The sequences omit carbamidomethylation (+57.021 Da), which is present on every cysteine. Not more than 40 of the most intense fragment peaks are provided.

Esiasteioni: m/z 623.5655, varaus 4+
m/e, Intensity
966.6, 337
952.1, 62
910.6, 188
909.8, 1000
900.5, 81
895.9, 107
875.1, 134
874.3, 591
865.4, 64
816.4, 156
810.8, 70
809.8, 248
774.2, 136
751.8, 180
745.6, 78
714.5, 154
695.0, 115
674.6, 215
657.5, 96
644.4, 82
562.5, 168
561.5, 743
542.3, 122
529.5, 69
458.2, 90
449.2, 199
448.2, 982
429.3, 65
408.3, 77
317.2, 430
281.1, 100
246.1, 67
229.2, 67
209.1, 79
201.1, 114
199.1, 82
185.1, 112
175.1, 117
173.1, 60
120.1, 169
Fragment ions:
m/z 909.8: b17 2+
m/z 448.2: y4
m/z 561.5: y5
m/z 874.3: b16 2+ or y8
m/z 317.2: y3
m/z 809.8: b15 2+
m/z 674.6: y6
m/z 449.2: y4 M+1
m/z 751.8: y14 2+
m/z 120.1: imm. F
m/z 562.5: y5 M+1
m/z 816.4: y15 2+
m/z 714.5: b7
m/z 774.2: b14 2+
m/z 542.3: b5
m/z 175.1: y1
m/z 695.0: y13 2+
m/z 281.1: y5 2+
m/z 657.5: b6 or y6-NH3
m/z 644.4: b18 3+
m/z 900.5: b17-H2O 2+
m/z 209.1: b2
m/z 745.6: y7
m/z 229.2: y2-NH3
m/z 246.1: y2
m/z 429.3: b4
Best candidate: HAGYLDGFELSRAEAEALIMAAR 0.99
PTMs: none
Molecular formula: C109H171N31O34S
Mass error: +0.1 ppm
Intensity explained: 80%
Bonds covered: 16 of 22
From protein: Transcription termination/antitermination protein NusA (nusA, A0A2N9AQV6)
Species: Methylorubrum extorquens
Observed mass: 2490.233 Da
Order not shown by the fragments: H1-A2, G3-Y4, D6-G7, S11-E14

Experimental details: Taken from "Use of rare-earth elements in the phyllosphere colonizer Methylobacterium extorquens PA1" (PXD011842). Organism(s): Methylorubrum extorquens PA1. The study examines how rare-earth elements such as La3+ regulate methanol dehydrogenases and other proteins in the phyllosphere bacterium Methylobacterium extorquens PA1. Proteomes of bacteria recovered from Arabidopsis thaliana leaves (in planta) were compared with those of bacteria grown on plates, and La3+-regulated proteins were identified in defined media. Experimental condition: strain: PA1; material: bacterial cells. The peptides result from digestion with trypsin. The peptide ions were fragmented by HCD; the mass spectrometer was Orbitrap Fusion. Fragment masses are of low resolution, good to about 0.5 m/z.